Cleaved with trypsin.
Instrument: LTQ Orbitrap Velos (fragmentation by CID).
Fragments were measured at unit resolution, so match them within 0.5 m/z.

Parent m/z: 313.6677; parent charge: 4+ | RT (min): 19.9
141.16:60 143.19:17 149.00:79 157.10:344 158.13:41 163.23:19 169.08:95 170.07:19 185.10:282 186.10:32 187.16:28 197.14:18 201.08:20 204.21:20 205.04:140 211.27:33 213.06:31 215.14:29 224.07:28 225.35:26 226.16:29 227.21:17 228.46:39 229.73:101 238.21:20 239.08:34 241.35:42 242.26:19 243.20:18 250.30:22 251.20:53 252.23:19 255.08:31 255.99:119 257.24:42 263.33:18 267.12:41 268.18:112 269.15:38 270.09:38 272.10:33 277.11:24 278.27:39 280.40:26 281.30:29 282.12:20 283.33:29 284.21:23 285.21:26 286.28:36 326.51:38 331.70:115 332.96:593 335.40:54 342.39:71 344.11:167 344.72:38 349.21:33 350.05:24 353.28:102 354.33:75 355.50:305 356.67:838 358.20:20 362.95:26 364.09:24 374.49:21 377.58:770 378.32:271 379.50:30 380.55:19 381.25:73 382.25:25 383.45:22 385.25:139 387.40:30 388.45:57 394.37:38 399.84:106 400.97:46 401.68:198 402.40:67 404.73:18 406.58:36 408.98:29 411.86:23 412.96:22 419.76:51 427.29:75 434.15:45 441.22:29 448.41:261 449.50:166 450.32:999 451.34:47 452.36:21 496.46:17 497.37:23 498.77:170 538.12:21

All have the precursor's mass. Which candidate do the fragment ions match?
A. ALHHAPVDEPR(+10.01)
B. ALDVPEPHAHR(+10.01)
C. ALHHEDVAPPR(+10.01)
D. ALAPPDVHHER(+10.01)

D = ALAPPDVHHER(+10.01). The b and y ions that match come to 10 for A, 8 for B, 13 for C and 16 for D.

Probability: 0.99
Fragment matches:
157.10: a2
185.10: y1 or b2
255.99: b3
332.96: b7++ or y8+++
344.11: y5++
353.28: b4
356.67: y9+++ or b10+++
401.68: y6++ or b8++
450.32: y7++ or b5
498.77: y8++